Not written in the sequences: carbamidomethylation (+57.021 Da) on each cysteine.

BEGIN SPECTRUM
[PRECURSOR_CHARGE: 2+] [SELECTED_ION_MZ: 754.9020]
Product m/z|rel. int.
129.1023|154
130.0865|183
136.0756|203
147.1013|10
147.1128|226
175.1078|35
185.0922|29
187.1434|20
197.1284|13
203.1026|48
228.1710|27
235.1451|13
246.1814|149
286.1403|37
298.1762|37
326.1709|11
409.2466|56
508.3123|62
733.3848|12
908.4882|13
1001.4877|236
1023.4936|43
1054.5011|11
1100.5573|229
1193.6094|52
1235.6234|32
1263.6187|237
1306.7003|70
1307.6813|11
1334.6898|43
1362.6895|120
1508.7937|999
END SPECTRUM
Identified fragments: y(1)-H2O (129.1023), y(1)-NH3 (130.0865), imm(Y) (136.0756), y(1) (147.1128), a(2) (175.1078), b(2)-H2O (185.0922), b(2) (203.1026), y(2)-H2O (228.1710), y(2) (246.1814), int. GID (286.1403), b(3)-H2O (298.1762), y(3) (409.2466), y(4) (508.3123), y(7) (908.4882), b(9) (1001.4877), b(10) (1100.5573), y(10) (1193.6094), a(11) (1235.6234), b(11) (1263.6187), y(11) (1306.7003), a(12) (1334.6898), b(12) (1362.6895), precursor (1508.7937)
Likeliest peptide: TTLGIDREDVYVK
Probability: 0.99
Mods: none
Elemental formula: C66H109N17O23
Calculated mass: 1507.7882 Da
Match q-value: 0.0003
Protein: Uncharacterized protein (NEMVEDRAFT_v1g247874, A7SX05)
Location: 99-111
Protein's organism: Nematostella vectensis
Order not fixed by the main ion series: G4-D6, R7-D9

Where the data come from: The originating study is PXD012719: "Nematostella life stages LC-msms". Species of origin: Nematostella vectensis. The proteins had been digested by trypsin. Instrument of acquisition: Q Exactive. Charge deconvolution was applied to those fragments whose charge was readable.